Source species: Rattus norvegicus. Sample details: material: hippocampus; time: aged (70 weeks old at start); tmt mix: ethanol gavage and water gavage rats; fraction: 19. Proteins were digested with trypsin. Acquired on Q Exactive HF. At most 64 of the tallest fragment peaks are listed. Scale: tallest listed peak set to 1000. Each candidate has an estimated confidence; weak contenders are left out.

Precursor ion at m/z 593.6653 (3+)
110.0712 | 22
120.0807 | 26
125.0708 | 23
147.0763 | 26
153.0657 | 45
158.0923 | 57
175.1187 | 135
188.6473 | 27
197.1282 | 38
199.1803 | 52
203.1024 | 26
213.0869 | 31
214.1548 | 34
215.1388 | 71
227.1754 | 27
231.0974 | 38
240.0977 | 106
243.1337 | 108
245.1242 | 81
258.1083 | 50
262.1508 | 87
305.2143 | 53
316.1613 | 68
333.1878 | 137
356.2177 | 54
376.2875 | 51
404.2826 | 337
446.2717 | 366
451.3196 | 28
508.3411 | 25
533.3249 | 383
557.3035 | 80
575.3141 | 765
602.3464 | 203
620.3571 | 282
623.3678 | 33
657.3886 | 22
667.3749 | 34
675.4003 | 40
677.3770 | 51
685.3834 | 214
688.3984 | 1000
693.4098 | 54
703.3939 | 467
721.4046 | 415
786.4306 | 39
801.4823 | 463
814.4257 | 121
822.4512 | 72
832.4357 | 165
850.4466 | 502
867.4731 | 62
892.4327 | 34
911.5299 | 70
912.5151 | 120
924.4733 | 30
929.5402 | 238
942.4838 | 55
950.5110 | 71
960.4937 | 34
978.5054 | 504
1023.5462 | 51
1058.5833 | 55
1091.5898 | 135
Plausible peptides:
- [TMTpro]-VESTEQLIEIASR [0.99]
Elemental formula: C70[13C]7H132N18[15N]2O27; Calculated monoisotopic mass: 1777.9746 Da; Cleavages seen: 12 of 12; From protein: Laminin subunit gamma-1 (Lamc1, F1MAA7); Position in protein: 1136-1148; Protein's organism: Rattus norvegicus; Precursor neutral mass: 1777.974 Da
Fragment annotation: 175.1187: y1, 262.1508: y2, 333.1878: y3, 446.2717: y4, 575.3141: y5, 688.3984: y6, 801.4823: y7, 929.5402: y8, 1058.5833: y9, 404.2826: b1, 533.3249: b2, 620.3571: b3, 721.4046: b4, 850.4466: b5, 978.5054: b6, 1091.5898: b7, 158.0923: y1-NH3, 245.1242: y2-NH3, 316.1613: y3-NH3, 557.3035: y5-H2O, 911.5299: y8-H2O, 912.5151: y8-NH3, 602.3464: b3-H2O, 703.3939: b4-H2O, 832.4357: b5-H2O, 960.4937: b6-H2O, 376.2875: a1, 693.4098: a4, 822.4512: a5, 950.5110: a6, 199.1803: internal-LI-CO, 203.1024: internal-TE-CO, 213.0869: internal-TE-H2O, 215.1388: internal-IE-CO, 227.1754: internal-LI, 231.0974: internal-TE, 240.0977: internal-EQ-H2O, 243.1337: internal-IE, 258.1083: internal-EQ, 356.2177: internal-LIE, 305.2143: tag ion